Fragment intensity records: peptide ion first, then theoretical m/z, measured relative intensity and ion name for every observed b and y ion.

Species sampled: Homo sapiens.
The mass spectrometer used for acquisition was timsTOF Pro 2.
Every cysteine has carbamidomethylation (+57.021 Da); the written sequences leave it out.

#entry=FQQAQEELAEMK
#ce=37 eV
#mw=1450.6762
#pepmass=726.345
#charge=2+
m/z | INTENSITY | Ion
278.153 | 0.455 | y_2
404.193 | 0.407 | b_3
407.196 | 0.422 | y_3
475.230 | 0.756 | b_4
478.233 | 0.604 | y_4
591.317 | 1.000 | y_5
720.360 | 0.396 | y_6
849.402 | 0.426 | y_7
974.458 | 0.160 | b_8
977.461 | 0.280 | y_8
1045.495 | 0.167 | b_9
1048.498 | 0.342 | y_9
1174.537 | 0.200 | b_10
1176.557 | 0.476 | y_10

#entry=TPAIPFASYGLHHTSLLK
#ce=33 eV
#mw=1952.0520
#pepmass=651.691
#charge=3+
m/z | INTENSITY | Ion
270.145 | 0.817 | b_3
383.229 | 0.258 | b_4
460.313 | 0.216 | y_4
561.361 | 0.172 | y_5
663.862 | 0.357 | y_12^2
698.387 | 0.174 | b_7
737.396 | 0.377 | y_13^2
785.419 | 0.194 | b_8
785.922 | 1.000 | y_14^2
835.478 | 0.130 | y_7
1005.584 | 0.174 | y_9
1168.647 | 0.126 | y_10
1255.647 | 0.084 | b_12
1255.679 | 0.233 | y_11
1326.716 | 0.108 | y_12
1570.838 | 0.081 | y_14

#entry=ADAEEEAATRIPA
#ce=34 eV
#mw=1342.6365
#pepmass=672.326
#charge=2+
m/z | INTENSITY | Ion
300.192 | 0.708 | y_3
387.151 | 0.655 | b_4
456.293 | 0.749 | y_4
516.194 | 0.643 | b_5
557.341 | 0.778 | y_5
628.378 | 0.509 | y_6
645.236 | 0.672 | b_6
699.415 | 1.000 | y_7
716.273 | 0.900 | b_7
787.310 | 0.123 | b_8
828.457 | 0.754 | y_8
888.358 | 0.415 | b_9
957.500 | 0.842 | y_9
1044.459 | 0.579 | b_10
1086.543 | 0.339 | y_10
1157.543 | 0.421 | b_11
1157.580 | 0.608 | y_11
1254.596 | 0.053 | b_12
1272.607 | 0.222 | y_12

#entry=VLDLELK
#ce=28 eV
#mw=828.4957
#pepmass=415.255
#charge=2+
m/z | INTENSITY | Ion
260.197 | 0.174 | y_2
328.187 | 0.153 | b_3
389.239 | 0.210 | y_3
441.271 | 0.155 | b_4
502.324 | 0.246 | y_4
617.350 | 1.000 | y_5
730.435 | 0.480 | y_6

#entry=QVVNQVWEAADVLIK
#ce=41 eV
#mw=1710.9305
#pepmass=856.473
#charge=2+
m/z | INTENSITY | Ion
327.203 | 0.597 | b_3
373.281 | 0.550 | y_3
441.246 | 0.440 | b_4
472.349 | 0.230 | y_4
569.304 | 0.906 | b_5
658.413 | 0.497 | y_6
668.373 | 0.450 | b_6
729.451 | 0.597 | y_7
858.493 | 0.576 | y_8
983.495 | 0.419 | b_8
1044.572 | 0.681 | y_9
1054.532 | 0.660 | b_9
1143.641 | 0.424 | y_10
1240.596 | 0.251 | b_11
1271.699 | 0.482 | y_11
1339.664 | 0.435 | b_12
1385.742 | 1.000 | y_12
1484.811 | 0.445 | y_13

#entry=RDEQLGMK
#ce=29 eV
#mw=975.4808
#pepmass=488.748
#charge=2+
m/z | INTENSITY | Ion
272.135 | 0.368 | b_2
278.153 | 0.377 | y_2
335.175 | 0.368 | y_3
401.178 | 1.000 | b_3
448.259 | 0.674 | y_4
529.237 | 0.802 | b_4
642.321 | 0.472 | b_5
699.342 | 0.821 | b_6
830.383 | 0.453 | b_7

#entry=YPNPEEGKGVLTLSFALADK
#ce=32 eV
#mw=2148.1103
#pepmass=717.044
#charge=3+
m/z | INTENSITY | Ion
262.140 | 0.953 | y_2
446.261 | 0.886 | y_4
592.801 | 1.000 | b_11^2
664.366 | 0.463 | y_6
699.867 | 0.879 | b_13^2
710.414 | 0.295 | y_14^2
751.398 | 0.436 | y_7
915.421 | 0.168 | b_8
945.004 | 0.570 | y_18^2
965.530 | 0.497 | y_9
993.531 | 0.785 | y_19^2
1078.614 | 0.745 | y_10

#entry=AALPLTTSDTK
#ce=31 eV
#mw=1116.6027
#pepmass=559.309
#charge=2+
m/z | INTENSITY | Ion
248.160 | 0.464 | y_2
450.219 | 0.502 | y_4
551.267 | 0.550 | y_5
652.315 | 0.526 | y_6
765.399 | 0.287 | y_7
862.452 | 0.660 | y_8
975.536 | 1.000 | y_9

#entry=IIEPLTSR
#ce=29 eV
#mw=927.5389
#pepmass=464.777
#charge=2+
m/z | INTENSITY | Ion
262.151 | 0.621 | y_2
356.218 | 0.315 | b_3
363.199 | 0.536 | y_3
476.283 | 0.494 | y_4
573.336 | 0.515 | y_5
702.378 | 1.000 | y_6
815.462 | 0.613 | y_7

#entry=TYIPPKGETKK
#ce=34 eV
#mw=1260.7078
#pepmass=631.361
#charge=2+
m/z | INTENSITY | Ion
265.118 | 1.000 | b_2
376.255 | 0.777 | y_3
378.202 | 0.852 | b_3
690.414 | 0.534 | y_6
787.467 | 0.061 | y_7
884.520 | 0.878 | y_8
997.604 | 0.344 | y_9

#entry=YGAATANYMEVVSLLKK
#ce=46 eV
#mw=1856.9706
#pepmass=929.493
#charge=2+
m/z | INTENSITY | Ion
275.208 | 0.903 | y_2
363.166 | 0.710 | b_4
388.292 | 0.659 | y_3
464.214 | 0.341 | b_5
501.376 | 1.000 | y_4
535.251 | 0.540 | b_6
588.408 | 0.653 | y_5
649.294 | 0.875 | b_7
687.476 | 0.426 | y_6
786.545 | 0.608 | y_7
812.357 | 0.693 | b_8
915.587 | 0.528 | y_8
1046.628 | 0.051 | y_9
1171.509 | 0.528 | b_11
1209.691 | 0.562 | y_10
1323.734 | 0.915 | y_11
1357.609 | 0.511 | b_13
1394.771 | 0.438 | y_12
1495.819 | 0.335 | y_13

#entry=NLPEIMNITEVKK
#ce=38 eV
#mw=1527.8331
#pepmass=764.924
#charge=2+
m/z | INTENSITY | Ion
325.187 | 1.000 | b_3
604.366 | 0.731 | y_5
698.354 | 0.539 | b_6
717.451 | 0.840 | y_6
812.397 | 0.468 | b_7
831.493 | 0.820 | y_7
962.534 | 0.513 | y_8
1075.618 | 0.564 | y_9
1204.661 | 0.628 | y_10
1301.713 | 0.628 | y_11